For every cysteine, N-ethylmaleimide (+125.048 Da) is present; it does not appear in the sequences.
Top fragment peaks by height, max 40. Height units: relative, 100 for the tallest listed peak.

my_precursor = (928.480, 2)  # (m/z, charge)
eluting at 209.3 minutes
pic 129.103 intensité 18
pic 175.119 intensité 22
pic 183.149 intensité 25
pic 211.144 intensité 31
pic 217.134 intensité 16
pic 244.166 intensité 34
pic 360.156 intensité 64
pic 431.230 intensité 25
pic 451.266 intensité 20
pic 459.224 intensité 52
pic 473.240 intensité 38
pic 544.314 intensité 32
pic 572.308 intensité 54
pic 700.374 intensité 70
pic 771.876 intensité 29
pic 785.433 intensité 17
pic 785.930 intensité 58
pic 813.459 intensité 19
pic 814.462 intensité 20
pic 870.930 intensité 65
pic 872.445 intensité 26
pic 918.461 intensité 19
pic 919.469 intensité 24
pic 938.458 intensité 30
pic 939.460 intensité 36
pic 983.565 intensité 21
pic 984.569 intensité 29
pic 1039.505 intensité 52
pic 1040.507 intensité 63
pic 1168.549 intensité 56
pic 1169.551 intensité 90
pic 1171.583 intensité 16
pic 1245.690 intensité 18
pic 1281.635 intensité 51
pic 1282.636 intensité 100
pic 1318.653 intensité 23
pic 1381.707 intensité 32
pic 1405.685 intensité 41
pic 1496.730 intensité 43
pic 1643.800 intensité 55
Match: SLLHSFAELLEEDQPK
Posterior probability: 90%
Other possibilities: nothing close
Mods: none
Cleavages seen: 5 of 15
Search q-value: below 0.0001
Neutral mass: 1854.945 Da
Order not shown by the fragments: S1-L3, A7-Q14, P15-K16
Fragment assignments: 1405.69 y12; 244.17 y2; 771.88 y13²⁺; 919.47 prec-H2O²⁺; 1318.65 y11; 451.27 b4; 129.10 y1-H2O; 1171.58 y10
Probably co-isolated: IPFDVLETSEAETVFR, 2+, precursor 926.97. Ions: 175.12 y1; 211.14 b2; 473.24 b4; 572.31 b5; 938.46 y8; 1039.51 y9; 1168.55 y10; 1281.64 y11

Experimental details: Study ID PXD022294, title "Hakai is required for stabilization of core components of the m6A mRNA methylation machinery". The sample analysed here came from Drosophila melanogaster. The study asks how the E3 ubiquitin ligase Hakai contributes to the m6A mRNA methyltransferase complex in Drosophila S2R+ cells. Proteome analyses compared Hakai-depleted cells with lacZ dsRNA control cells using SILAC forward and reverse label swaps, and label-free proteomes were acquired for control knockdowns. Experimental condition: strain: S2R+; material: cells; genotype: control knockdown (lacZ dsRNA). Protease used: trypsin. Recorded with HCD fragmentation (instrument: Q Exactive Plus).